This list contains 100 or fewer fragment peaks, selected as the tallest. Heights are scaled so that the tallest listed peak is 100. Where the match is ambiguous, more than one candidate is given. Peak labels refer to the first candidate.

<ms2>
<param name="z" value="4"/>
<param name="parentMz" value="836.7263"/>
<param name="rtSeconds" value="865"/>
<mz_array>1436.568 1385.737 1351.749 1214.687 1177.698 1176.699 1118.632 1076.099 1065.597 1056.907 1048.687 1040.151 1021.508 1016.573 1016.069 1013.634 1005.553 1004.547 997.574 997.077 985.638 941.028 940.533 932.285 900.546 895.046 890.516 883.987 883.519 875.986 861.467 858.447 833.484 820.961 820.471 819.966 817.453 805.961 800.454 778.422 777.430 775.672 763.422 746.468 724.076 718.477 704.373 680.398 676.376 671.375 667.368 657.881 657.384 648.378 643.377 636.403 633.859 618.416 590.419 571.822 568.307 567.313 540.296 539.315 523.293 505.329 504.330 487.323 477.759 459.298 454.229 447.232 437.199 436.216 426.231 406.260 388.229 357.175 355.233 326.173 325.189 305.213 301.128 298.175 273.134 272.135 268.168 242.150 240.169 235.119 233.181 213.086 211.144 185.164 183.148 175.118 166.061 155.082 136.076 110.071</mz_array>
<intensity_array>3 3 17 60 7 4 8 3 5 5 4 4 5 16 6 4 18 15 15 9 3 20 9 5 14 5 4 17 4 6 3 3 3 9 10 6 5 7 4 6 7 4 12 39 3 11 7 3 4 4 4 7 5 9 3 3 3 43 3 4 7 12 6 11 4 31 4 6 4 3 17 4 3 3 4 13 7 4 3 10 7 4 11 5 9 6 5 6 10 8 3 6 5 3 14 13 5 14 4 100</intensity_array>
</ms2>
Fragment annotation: imm. H (110.071), imm. Y (136.076), int. PG (155.082), y1 (175.118), int. PI-CO (183.148), int. PI (211.144), int. PD (213.086), int. HP (235.119), int. IQ (242.150), y2-NH3 (272.135), int. YH-CO (273.134), int. YH (301.128), whole tag (305.213), int. PIN (325.189), int. PDI (326.173), int. IQL (355.233), int. DIQ (357.175), y3 (388.229), b1 (406.260), int. PDIQ (454.229), b2-H2O (487.323), b2 (505.329), int. PDIQL (567.313), a3 (590.419), b3 (618.416), y5 (648.378), b9^2+ (657.384), b9^2+ iso1 (657.881), y11-H2O^2+ (667.368), y11^2+ (676.376), int. PDIQLL (680.398), a4 (718.477), b4 (746.468), b11^2+ (763.422), y6 (777.430), b12^2+ (819.966), b12^2+ iso1 (820.471), b6-NH3 (883.519), b13^2+ (883.987), y7 (890.516), b6 (900.546), b14^2+ (940.533), b14^2+ iso1 (941.028), a7 (985.638), b15^2+ (997.077), b15^2+ iso1 (997.574), y8 (1004.547), y8 iso1 (1005.553), b7 (1013.634), y17^2+ (1016.069), b16^2+ (1065.597), y18-NH3^2+ (1076.099), b8 (1176.699), y10 (1214.687), y11 (1351.749)
Possible peptides:
1. (+304.21)-TVIQPGIYHPDIQLLHPINLEFLVNR 0.99
PTMs: a TMTpro tag on the N-terminus
Calculated monoisotopic mass: 3342.8777 Da
Precursor mass error: -0.5 ppm
Share of listed intensity explained: 76%
Cleavages seen: 20 of 25

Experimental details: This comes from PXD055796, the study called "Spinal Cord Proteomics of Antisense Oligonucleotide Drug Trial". Species of origin: Homo sapiens. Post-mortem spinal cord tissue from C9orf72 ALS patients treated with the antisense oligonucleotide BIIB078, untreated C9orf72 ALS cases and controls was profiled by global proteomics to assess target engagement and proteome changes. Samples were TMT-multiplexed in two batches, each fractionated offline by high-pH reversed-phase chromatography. Conditions of this sample: run type: fraction series; material: spinal cord tissue; extract: high-pH reversed-phase peptide fraction; fraction: 28. Digestion protease: trypsin. The instrument in this experiment was Orbitrap Astral; ions were fragmented by HCD.